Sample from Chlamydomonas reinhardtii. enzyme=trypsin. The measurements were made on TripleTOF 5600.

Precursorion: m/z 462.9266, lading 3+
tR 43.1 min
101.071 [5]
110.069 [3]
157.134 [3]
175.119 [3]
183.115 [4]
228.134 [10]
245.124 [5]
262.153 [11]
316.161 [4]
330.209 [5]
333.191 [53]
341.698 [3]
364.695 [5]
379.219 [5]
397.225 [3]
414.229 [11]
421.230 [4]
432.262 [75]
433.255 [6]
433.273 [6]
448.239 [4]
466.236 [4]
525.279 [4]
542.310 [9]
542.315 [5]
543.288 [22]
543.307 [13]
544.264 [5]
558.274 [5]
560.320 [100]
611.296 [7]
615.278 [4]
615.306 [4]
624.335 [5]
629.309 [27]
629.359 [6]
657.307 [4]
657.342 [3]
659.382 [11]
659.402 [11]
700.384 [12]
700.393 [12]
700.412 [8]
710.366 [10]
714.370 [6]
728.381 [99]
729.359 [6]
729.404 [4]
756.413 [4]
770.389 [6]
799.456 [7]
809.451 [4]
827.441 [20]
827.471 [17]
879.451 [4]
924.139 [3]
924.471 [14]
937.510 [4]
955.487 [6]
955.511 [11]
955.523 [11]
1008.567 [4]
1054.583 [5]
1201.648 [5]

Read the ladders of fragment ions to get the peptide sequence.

The 3+ precursor ion, m/z 462.9266, has neutral mass 1385.758 Da.

The y series is read from the C-terminus and starts from water plus a proton (19.018):
y1 175.119: +156.101 = R
y2 262.153: +87.034 = S
y3 333.191: +71.038 = A
y4 432.262: +99.071 = V
y5 560.320: +128.058 = Q
y6 659.382: +99.062 = V
Taking the last y ion from MH+ leaves 727.38 = an unresolved gap

b ions, from the N-terminus, starting at a proton (1.007):
b? 379.219: +378.212 = an unresolved gap
b? 466.236: +87.017 = S
b? 629.309: +163.073 = Y
b? 728.381: +99.072 = V
b? 827.441: +99.060 = V
b? 955.511: +128.070 = Q
b? 1054.583: +99.072 = V
From the end of the b ladder to the whole peptide (MH+, less water): 314.17 = a gap that could be K + W

Result: [378.212 Da]SYVVQVASR, incomplete where a mass is shown.

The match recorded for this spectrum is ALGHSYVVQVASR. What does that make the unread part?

- ALGH: calculated 378.202, observed 378.212
Calculated mass 1385.742 Da; observed 1385.758 Da.

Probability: 99%
Marked peaks: 101.07: imm Q, 110.07: imm H, 157.13: a(2), 175.12: y(1), 245.12: y(2)-NH3, 262.15: y(2), 316.16: y(3)-NH3, 333.19: y(3), 364.70: b(7)^2+, 379.22: b(4), 414.23: b(8)^2+, 432.26: y(4), 448.24: b(5)-H2O, 466.24: b(5), 542.31: y(5)-H2O, 543.29: y(5)-NH3, 560.32: y(5), 611.30: b(6)-H2O, 629.31: b(6), 659.38: y(6), 700.38: a(7), 710.37: b(7)-H2O, 728.38: b(7), 799.46: a(8), 809.45: b(8)-H2O, 827.44: b(8), 937.51: b(9)-H2O, 955.51: b(9), 1008.57: y(9), 1054.58: b(10)